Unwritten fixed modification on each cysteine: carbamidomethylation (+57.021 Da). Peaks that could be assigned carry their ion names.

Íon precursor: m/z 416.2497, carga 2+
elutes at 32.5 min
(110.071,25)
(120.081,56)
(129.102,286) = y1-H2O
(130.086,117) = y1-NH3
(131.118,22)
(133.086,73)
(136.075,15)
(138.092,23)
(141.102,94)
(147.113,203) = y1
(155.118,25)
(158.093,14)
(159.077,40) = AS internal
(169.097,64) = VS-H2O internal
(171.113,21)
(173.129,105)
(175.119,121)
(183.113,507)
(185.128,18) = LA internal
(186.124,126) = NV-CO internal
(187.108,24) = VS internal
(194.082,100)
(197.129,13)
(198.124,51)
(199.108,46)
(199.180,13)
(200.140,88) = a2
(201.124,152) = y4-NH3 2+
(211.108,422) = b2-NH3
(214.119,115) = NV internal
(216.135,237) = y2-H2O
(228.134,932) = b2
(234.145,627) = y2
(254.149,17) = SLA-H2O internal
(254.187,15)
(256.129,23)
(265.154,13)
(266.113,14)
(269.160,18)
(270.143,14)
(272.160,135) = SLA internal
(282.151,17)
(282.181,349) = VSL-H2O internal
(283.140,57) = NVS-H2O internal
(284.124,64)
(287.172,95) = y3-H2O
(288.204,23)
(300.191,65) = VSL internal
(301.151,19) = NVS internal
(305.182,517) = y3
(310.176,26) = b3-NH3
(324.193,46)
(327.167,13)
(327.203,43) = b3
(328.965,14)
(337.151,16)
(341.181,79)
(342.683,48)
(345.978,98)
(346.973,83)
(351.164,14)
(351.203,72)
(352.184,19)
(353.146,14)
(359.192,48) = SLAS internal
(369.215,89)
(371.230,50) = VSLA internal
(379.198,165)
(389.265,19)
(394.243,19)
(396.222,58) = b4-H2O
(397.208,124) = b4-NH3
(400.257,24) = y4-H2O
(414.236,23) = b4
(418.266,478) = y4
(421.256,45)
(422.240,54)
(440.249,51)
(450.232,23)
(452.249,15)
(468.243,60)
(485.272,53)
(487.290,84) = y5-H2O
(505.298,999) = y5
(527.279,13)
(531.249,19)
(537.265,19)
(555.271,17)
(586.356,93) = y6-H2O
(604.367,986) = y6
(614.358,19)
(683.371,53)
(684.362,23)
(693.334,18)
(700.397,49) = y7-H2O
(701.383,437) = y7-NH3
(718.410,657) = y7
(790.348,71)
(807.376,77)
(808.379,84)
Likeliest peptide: LNVSLASK
Reliability: firm
Elemental formula: C36H66N10O12
Backbone bonds with an ion: 7 of 7
Species: Homo sapiens
Observed mass: 830.485 Da

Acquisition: The sample was obtained from Homo sapiens. Digestion: trypsin. Note that fragmentation was by HCD.